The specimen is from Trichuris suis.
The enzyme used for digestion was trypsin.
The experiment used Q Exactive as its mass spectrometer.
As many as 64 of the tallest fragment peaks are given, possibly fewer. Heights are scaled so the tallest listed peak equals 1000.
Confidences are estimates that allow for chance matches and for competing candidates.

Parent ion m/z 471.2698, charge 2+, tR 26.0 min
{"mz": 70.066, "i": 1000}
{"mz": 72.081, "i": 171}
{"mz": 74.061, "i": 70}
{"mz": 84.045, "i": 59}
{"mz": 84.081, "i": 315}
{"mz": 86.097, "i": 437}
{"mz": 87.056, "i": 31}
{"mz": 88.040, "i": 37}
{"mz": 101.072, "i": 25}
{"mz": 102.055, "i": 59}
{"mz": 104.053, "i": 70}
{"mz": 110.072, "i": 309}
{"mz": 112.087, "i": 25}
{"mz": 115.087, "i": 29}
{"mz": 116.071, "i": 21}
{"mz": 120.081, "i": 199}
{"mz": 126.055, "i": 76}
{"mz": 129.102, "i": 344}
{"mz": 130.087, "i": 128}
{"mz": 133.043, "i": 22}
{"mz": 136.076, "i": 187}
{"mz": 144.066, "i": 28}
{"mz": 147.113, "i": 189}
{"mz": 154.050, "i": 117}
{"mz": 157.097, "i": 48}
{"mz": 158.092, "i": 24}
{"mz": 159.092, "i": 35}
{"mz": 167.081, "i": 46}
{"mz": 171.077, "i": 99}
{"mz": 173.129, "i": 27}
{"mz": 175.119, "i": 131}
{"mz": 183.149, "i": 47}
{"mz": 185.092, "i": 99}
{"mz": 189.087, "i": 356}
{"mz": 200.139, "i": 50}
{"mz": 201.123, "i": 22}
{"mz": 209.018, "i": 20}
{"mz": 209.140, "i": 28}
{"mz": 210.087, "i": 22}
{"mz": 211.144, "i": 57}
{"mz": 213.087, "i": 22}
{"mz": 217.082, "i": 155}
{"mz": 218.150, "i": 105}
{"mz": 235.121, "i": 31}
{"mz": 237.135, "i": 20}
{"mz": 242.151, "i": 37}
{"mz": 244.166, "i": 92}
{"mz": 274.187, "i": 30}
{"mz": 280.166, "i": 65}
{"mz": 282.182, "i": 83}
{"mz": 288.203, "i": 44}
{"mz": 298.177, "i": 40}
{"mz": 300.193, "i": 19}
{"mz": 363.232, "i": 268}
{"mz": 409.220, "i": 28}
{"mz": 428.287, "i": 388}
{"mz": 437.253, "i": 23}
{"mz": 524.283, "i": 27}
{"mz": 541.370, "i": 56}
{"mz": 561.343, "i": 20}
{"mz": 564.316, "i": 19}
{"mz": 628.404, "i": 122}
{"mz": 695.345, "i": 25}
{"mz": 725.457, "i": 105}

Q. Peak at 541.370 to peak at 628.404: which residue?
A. Spacing 87.034 -> serine (S), residue mass 87.032.

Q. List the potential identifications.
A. SEPSIPLAK
Match confidence: confident, 99%

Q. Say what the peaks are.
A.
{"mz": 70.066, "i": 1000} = immonium P
{"mz": 72.081, "i": 171} = n/a
{"mz": 74.061, "i": 70} = n/a
{"mz": 84.045, "i": 59} = immonium E-H2O
{"mz": 84.081, "i": 315} = immonium K-NH3
{"mz": 86.097, "i": 437} = immonium L/I
{"mz": 87.056, "i": 31} = n/a
{"mz": 88.040, "i": 37} = n/a
{"mz": 101.072, "i": 25} = n/a
{"mz": 102.055, "i": 59} = immonium E
{"mz": 104.053, "i": 70} = n/a
{"mz": 110.072, "i": 309} = n/a
{"mz": 112.087, "i": 25} = n/a
{"mz": 115.087, "i": 29} = n/a
{"mz": 116.071, "i": 21} = n/a
{"mz": 120.081, "i": 199} = n/a
{"mz": 126.055, "i": 76} = n/a
{"mz": 129.102, "i": 344} = y1-H2O
{"mz": 130.087, "i": 128} = y1-NH3
{"mz": 133.043, "i": 22} = n/a
{"mz": 136.076, "i": 187} = n/a
{"mz": 144.066, "i": 28} = n/a
{"mz": 147.113, "i": 189} = y1
{"mz": 154.050, "i": 117} = n/a
{"mz": 157.097, "i": 48} = internal PS-CO
{"mz": 158.092, "i": 24} = n/a
{"mz": 159.092, "i": 35} = n/a
{"mz": 167.081, "i": 46} = internal PS-H2O
{"mz": 171.077, "i": 99} = n/a
{"mz": 173.129, "i": 27} = n/a
{"mz": 175.119, "i": 131} = n/a
{"mz": 183.149, "i": 47} = internal IP-CO
{"mz": 185.092, "i": 99} = internal PS
{"mz": 189.087, "i": 356} = a2
{"mz": 200.139, "i": 50} = y2-H2O
{"mz": 201.123, "i": 22} = y2-NH3
{"mz": 209.018, "i": 20} = n/a
{"mz": 209.140, "i": 28} = n/a
{"mz": 210.087, "i": 22} = n/a
{"mz": 211.144, "i": 57} = internal IP
{"mz": 213.087, "i": 22} = n/a
{"mz": 217.082, "i": 155} = b2
{"mz": 218.150, "i": 105} = y2
{"mz": 235.121, "i": 31} = n/a
{"mz": 237.135, "i": 20} = n/a
{"mz": 242.151, "i": 37} = n/a
{"mz": 244.166, "i": 92} = n/a
{"mz": 274.187, "i": 30} = n/a
{"mz": 280.166, "i": 65} = internal PSI-H2O
{"mz": 282.182, "i": 83} = internal PLA
{"mz": 288.203, "i": 44} = n/a
{"mz": 298.177, "i": 40} = internal PSI
{"mz": 300.193, "i": 19} = n/a
{"mz": 363.232, "i": 268} = y7²⁺
{"mz": 409.220, "i": 28} = n/a
{"mz": 428.287, "i": 388} = y4
{"mz": 437.253, "i": 23} = n/a
{"mz": 524.283, "i": 27} = n/a
{"mz": 541.370, "i": 56} = y5
{"mz": 561.343, "i": 20} = n/a
{"mz": 564.316, "i": 19} = n/a
{"mz": 628.404, "i": 122} = y6
{"mz": 695.345, "i": 25} = n/a
{"mz": 725.457, "i": 105} = y7